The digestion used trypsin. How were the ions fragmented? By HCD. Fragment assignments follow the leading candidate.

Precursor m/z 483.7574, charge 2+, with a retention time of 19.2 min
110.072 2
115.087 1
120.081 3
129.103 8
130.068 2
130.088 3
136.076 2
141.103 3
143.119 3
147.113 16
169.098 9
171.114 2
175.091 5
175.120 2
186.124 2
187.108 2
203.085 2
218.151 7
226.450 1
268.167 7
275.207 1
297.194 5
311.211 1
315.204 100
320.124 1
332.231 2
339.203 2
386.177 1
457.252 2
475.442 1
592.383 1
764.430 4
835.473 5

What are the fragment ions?
F immonium 120.081
y1-H2O 129.103
y1-NH3 130.088
int. LG-CO 143.119
y1 147.113
int. LG 171.114
a2 175.091
int. GK 186.124
b2 203.085
y2 275.207
y3-NH3 315.204
int. GDF 320.124
y3 332.231
y5 592.383
y7 764.430
y8 835.473

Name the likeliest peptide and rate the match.
MAGDFLGKK (99%)

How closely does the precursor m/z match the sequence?
The error is -0.2 ppm, given a calculated m/z of 483.7575.